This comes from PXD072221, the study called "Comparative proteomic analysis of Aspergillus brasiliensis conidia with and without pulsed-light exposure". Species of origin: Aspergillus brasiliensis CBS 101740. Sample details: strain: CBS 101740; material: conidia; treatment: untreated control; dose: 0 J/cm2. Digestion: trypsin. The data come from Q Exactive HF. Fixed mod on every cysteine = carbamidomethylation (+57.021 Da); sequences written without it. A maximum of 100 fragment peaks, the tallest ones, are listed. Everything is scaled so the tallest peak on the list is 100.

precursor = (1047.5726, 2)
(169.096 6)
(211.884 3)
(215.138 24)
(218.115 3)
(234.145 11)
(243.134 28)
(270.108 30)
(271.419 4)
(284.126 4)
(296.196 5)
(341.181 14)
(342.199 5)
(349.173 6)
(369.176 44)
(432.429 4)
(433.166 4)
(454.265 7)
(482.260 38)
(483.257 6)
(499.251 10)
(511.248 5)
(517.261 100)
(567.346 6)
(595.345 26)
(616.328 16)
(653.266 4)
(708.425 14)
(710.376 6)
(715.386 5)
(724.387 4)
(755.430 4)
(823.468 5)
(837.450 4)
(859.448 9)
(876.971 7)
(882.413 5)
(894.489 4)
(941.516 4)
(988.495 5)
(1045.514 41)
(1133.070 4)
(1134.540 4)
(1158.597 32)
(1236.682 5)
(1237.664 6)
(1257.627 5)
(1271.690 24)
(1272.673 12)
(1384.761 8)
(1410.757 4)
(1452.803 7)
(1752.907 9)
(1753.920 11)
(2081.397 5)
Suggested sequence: ELVPGDVIIIGEGSVVPADSK, 98%
Mods: none
Formula: C93H156N22O32
Precursor mass error: +2.4 ppm
Bond coverage: 13 of 20
Species: Aspergillus brasiliensis
Stretches of unproven order: E1-L2, P4-V7, G13-S14, P17-A18, S20-K21
Marked peaks:
234.145 → y2
349.173 → y3
517.261 → y5
616.328 → y6
715.386 → y7
859.448 → y9
988.495 → y10
1045.514 → y11
1158.597 → y12
1271.690 → y13
1384.761 → y14
1752.907 → y18
876.971 → y18(2+)
243.134 → b2
342.199 → b3
710.376 → b7
823.468 → b8
499.251 → y5-H2O
215.138 → a2
169.096 → internal-PA
270.108 → internal-PGD
296.196 → internal-VVP
369.176 → internal-VPGD
482.260 → internal-PGDVI
595.345 → internal-PGDVII
1753.920 → y18 iso1